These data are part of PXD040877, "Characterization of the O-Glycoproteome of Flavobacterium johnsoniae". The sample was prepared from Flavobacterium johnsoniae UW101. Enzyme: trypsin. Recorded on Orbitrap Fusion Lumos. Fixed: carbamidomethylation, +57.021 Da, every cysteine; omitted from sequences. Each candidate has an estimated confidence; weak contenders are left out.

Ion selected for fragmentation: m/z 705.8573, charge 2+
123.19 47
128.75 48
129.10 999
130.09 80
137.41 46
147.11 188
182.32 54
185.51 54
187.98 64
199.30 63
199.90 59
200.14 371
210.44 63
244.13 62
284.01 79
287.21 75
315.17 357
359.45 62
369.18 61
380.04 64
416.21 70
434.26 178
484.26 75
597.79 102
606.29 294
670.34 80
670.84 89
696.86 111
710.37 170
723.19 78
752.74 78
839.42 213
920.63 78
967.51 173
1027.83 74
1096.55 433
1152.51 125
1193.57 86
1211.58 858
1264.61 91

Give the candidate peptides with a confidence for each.
AKN[Deamidated]EKEFESSLK
Probability correct: 0.99

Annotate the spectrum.
129.10  y1-H2O
130.09  y1-NH3
147.11  y1
200.14  b2
244.13  KN[Deamidated] internal
315.17  b3
434.26  y4
484.26  y8^2
606.29  y10^2
670.34  y11^2
670.84  y11^2 13C
696.86  parent-H2O^2
710.37  y6
839.42  y7
967.51  y8
1096.55  y9
1193.57  y10-H2O
1211.58  y10
1264.61  b11

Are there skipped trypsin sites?
Cleavage did not occur after K2 and K5; the total is 2.

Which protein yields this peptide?
Sec translocon accessory complex subunit YajC (Fjoh_2203, A5FHU0), residues 29 to 40.

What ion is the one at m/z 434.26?
m/z 434.26 is identified as y4, representing the last 4 residues (SSLK), charge 1+.